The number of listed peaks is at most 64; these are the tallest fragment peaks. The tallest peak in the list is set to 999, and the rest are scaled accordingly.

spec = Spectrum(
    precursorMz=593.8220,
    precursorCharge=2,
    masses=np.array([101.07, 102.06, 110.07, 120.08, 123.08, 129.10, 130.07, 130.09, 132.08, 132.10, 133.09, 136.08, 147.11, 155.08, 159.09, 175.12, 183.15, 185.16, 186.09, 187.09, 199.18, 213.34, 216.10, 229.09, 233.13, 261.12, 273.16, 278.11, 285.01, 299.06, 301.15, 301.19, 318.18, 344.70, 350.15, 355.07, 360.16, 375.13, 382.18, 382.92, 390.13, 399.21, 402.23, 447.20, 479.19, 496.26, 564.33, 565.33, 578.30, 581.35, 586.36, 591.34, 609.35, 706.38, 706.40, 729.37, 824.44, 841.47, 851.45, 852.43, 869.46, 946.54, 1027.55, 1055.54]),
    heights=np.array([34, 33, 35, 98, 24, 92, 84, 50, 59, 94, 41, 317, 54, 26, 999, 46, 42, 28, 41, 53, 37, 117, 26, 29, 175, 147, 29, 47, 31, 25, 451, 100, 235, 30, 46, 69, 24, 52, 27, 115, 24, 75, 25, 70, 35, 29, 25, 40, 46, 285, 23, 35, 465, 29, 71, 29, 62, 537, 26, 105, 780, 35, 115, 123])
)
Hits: {"QNRPIPYWI": "99%"}
Modifications: none
Elemental formula: C57H83N15O13
Precursor mass error: -0.0 ppm
Intensity explained: 68%
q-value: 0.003
Neutral mass: 1185.629 Da
Cleavage: one end was not made by the enzyme
Stretches of unproven order: Q1-R3
Labelled peaks:
a1: 101.07
y1: 132.10
imm(Y): 136.08
imm(W): 159.09
internal PY-CO: 233.13
internal PY: 261.12
y2: 318.18
b6-H2O 2+: 344.70
internal YW: 350.15
b3-NH3: 382.18
b3: 399.21
internal PYW: 447.20
b4: 496.26
y4: 578.30
a5: 581.35
b5-H2O: 591.34
b5: 609.35
b6: 706.40
a7: 841.47
b7-H2O: 851.45
b7-NH3: 852.43
b7: 869.46
a8: 1027.55
b8: 1055.54

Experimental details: Taxon: Nicotiana benthamiana. Experimental condition: material: leaf; extract: streptavidin-enriched biotinylated proteins; treatment: biotin labelling; method: Q Exactive HF, top7; pooled peak list. Digestion of the proteins employed trypsin. Where isotope peaks gave a fragment's charge, it was converted to its singly charged m/z.